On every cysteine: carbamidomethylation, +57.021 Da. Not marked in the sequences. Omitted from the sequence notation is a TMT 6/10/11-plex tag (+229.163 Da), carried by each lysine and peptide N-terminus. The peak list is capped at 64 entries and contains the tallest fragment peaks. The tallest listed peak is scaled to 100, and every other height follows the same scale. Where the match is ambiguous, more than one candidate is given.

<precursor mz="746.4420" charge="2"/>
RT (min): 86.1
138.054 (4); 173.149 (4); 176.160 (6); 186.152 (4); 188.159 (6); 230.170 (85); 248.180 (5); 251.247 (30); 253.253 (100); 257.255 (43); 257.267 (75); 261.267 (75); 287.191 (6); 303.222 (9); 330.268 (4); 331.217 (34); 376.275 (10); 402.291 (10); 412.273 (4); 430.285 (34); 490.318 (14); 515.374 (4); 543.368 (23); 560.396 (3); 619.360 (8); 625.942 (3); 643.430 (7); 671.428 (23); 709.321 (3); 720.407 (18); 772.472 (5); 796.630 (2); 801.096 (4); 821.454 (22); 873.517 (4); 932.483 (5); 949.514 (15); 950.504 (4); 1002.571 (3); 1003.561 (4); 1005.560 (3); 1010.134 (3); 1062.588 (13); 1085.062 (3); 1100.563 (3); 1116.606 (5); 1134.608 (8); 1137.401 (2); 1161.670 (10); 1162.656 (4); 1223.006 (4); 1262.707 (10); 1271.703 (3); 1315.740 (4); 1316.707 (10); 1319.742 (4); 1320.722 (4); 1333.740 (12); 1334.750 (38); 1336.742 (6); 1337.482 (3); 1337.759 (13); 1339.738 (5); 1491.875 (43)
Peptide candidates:
1) TVLQTTENK (99%)
Elemental formula: C59[13C]8H116N14[15N]2O21
Calculated monoisotopic mass: 1490.8710 Da
Precursor mass error: -1.0 ppm
Intensity explained: 44%
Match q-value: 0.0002
From protein: Ribosome-binding protein 1 (MGAL_10B058790, A0A8B6CZE9)
Annotated peaks:
376.275: y_1
490.318: y_2
619.360: y_3
720.407: y_4
821.454: y_5
949.514: y_6
1062.588: y_7
1161.670: y_8
331.217: b_1
430.285: b_2
543.368: b_3
671.428: b_4
772.472: b_5
873.517: b_6
1002.571: b_7
1116.606: b_8
932.483: y_6-17
412.273: b_2-18
303.222: a_1
402.291: a_2
515.374: a_3
643.430: a_4
1491.875: precursor
230.170: cleaved tag

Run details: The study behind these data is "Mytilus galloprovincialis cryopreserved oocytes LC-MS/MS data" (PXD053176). The sample was taken from Mytilus galloprovincialis. For digestion, trypsin was used. The spectra were recorded on LTQ Orbitrap Elite.